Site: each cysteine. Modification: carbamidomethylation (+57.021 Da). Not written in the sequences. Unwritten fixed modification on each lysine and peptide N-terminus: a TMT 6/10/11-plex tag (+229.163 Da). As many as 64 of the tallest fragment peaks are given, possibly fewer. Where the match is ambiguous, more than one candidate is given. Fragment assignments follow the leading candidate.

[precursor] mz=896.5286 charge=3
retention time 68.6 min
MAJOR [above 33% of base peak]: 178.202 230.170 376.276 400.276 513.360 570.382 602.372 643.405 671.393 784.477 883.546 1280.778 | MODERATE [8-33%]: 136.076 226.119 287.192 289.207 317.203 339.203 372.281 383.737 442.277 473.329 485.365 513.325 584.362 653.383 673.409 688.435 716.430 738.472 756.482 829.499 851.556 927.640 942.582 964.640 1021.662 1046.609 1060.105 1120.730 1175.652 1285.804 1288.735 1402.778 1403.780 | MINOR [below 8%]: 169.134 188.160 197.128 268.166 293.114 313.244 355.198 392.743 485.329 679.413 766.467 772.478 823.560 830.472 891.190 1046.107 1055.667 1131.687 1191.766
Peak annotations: y1 +K = 376.28 | y2 +P = 473.33 | y3 +P = 570.38 | y4 +K = 927.64 | y7 +PNF = 1285.80 | y7++ = 643.41 | b1 +S = 317.20 | b3 +PV = 513.33 | b4 +A = 584.36 | b5 +S = 671.39 | b6 +I = 784.48 | b7 +V = 883.55 | b8 +Y = 1046.61 | b9 +E = 1175.65 | b10 +L = 1288.74 | b11 +N = 1402.78 | b5-H2O = 653.38 | b6-H2O = 766.47 | a1 = 289.21 | a3 = 485.33 | a6 = 756.48 | int. PV-CO = 169.13 | int. PV = 197.13 | int. PVA = 268.17 | int. YE = 293.11 | int. PVAS = 355.20 | int. PNFK = 716.43 | imm. Y = 136.08 | cleaved tag = 230.17 | b11 iso1 = 1403.78
Possible identities: {"SPVASIVYELNPNFKPPK": 0.99}
Calculated mass: 2686.5667 Da | Cleavages seen: 14 of 17 | Source protein: Asparagine--tRNA ligase, cytoplasmic (Nars1, Q8BP47) | Taxon: Mus musculus | Measured neutral mass: 2686.564 Da

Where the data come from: Sample organism: Mus musculus. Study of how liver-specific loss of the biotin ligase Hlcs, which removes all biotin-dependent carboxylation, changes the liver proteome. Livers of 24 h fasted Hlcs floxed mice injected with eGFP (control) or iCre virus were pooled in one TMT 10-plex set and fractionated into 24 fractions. The peptides come from proteins digested with trypsin. Which instrument and fragmentation? Orbitrap Fusion Lumos and HCD.